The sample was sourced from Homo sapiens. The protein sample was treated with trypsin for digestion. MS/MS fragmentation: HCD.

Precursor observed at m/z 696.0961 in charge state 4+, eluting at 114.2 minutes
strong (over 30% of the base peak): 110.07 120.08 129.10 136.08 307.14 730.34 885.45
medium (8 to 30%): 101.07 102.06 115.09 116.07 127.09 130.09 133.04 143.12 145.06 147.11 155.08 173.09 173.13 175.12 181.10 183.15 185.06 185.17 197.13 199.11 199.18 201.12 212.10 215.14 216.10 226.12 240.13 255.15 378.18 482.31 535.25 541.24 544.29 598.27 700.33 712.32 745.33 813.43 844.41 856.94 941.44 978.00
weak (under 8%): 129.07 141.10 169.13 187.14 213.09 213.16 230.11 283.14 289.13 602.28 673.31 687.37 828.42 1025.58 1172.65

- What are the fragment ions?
  147.11: y1, 307.14: y2, 378.18: y3, 541.24: y4, 598.27: y5, 745.33: y6, 844.41: y7, 856.94: y16(2+), 885.45: y17(2+), 978.00: y20(2+), 145.06: b2, 216.10: b3, 602.28: b6, 673.31: b7, 730.34: b8, 941.44: b11, 535.25: b13(2+), 129.10: y1-H2O, 130.09: y1-NH3, 289.13: y2-H2O, 712.32: b8-H2O, 101.07: internal GA-CO, 127.09: internal GP-CO, 129.07: internal GA, 155.08: internal GP, 185.17: internal LV-CO, 212.10: internal GPG, 213.16: internal LV, 226.12: internal AGP, 283.14: internal AGPG, 102.06: immonium E, 120.08: immonium F, 133.04: immonium C(cam), 136.08: immonium Y

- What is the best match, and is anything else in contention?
  SGAKEEAGPGGAGGGGSRVELLVFGYAC[Carbamidomethyl]K
Confidence: 0.99
Next best: none close

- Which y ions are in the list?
  y1, y2, y3, y4, y5, y6, y7, y16, y17 and y20.